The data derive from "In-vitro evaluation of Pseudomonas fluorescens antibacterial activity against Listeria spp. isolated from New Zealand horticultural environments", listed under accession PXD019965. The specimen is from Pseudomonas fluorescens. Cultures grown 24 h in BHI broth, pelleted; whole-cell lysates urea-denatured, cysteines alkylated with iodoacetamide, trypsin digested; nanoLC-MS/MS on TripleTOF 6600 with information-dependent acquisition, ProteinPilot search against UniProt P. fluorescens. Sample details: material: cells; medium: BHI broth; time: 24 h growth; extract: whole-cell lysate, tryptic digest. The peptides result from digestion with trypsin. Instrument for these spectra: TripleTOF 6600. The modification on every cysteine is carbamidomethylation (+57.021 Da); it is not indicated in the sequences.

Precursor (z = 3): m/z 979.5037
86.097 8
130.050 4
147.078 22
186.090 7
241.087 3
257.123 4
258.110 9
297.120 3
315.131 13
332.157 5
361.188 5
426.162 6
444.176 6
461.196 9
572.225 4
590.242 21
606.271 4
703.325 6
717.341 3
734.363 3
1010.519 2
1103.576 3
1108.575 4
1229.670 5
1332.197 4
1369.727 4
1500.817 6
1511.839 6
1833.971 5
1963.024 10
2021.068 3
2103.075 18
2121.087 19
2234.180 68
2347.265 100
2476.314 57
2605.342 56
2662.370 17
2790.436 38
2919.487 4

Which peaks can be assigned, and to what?
147.078: y1 +Q; 332.157: y3 +GQ; 461.196: y4 +E; 590.242: y5 +E; 703.325: y6 +I; 361.188: b3 +VFN; 606.271: b5 +MN; 734.363: b6 +K; 1511.839: b14; 1833.971: b18; 1963.024: b19 +E; 1010.519: b20²⁺ +G; 2121.087: b21 +T; 2234.180: b22 +L; 2347.265: b23 +I; 2476.314: b24 +E; 2605.342: b25 +E; 2662.370: b26 +G; 2790.436: b27 +Q; 130.050: y1-NH3; 257.123: y2-H2O; 258.110: y2-NH3; 315.131: y3-NH3; 444.176: y4-NH3; 572.225: y5-H2O; 717.341: b6-NH3; 2103.075: b21-H2O; 1108.575: b22-H2O²⁺; 86.097: Imm-L/I

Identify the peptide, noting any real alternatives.
VFNMNKPGALLNIVHGGAEGTLIEEGQQ
Confidence in the match: 0.99

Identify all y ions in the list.
y1, y3, y4, y5 and y6.